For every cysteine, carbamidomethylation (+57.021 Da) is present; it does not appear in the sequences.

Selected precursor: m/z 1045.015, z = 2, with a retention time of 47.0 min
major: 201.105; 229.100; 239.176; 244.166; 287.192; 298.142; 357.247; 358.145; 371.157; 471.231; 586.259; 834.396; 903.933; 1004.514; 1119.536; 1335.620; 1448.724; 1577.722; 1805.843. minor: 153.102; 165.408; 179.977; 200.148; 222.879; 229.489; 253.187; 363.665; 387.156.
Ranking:
  IGIPMELDTDGIWCMLPK (90%)
Elemental formula: C93H149N21O27S3
Calculated mass: 2088.0094 Da
Intensity explained: 50%
Order not shown by the fragments: I1-I3, P4-M5, E6-L7, D8-T9, G11-I12, W13-M15, P17-K18
Labelled peaks: 244.166 (y2); 358.145 (PME internal); 1577.722 (y13); 1004.514 (y8); 1335.620 (y11); 1119.536 (y9); 834.396 (y6); 471.231 (IPME internal); 1805.843 (y15); 357.247 (y3); 153.102 (b2-H2O)

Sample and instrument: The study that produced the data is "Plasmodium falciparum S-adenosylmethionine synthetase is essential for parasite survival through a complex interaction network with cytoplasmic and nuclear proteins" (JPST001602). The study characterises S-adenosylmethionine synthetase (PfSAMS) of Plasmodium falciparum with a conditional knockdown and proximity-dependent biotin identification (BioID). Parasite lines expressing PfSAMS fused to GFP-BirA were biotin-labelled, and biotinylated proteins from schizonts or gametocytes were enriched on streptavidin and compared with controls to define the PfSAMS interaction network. The enzyme used for digestion was trypsin. The method of fragmentation was HCD.